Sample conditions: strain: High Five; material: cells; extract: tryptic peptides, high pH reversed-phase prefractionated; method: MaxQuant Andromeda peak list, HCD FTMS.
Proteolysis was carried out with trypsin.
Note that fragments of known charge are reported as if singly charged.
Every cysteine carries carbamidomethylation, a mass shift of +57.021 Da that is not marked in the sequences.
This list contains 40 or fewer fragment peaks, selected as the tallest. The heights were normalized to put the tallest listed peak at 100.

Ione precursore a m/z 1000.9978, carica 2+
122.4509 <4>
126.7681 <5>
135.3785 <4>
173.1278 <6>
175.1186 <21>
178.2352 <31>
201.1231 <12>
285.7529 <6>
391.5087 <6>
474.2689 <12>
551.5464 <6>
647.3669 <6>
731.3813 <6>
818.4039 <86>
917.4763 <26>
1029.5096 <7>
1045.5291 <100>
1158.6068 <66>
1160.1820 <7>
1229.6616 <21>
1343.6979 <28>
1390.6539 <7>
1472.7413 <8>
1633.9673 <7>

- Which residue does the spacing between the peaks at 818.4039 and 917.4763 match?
  Gap 99.0724: valine (V), residue mass 99.0684.

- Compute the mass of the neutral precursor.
  1999.981 Da. Working: subtract the proton mass 1.00728 from the m/z, then multiply by 2.

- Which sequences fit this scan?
  VTVDNENAIQVSQEALDR
Reliability: 99%

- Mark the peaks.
  a2	173.1278
y1	175.1186
b2	201.1231
y4	474.2689
y6	731.3813
y7	818.4039
y8	917.4763
y9	1045.5291
y10	1158.6068
y11	1229.6616
y12	1343.6979
y13	1472.7413

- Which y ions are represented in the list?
  y1, y4, y6, y7, y8, y9, y10, y11, y12 and y13.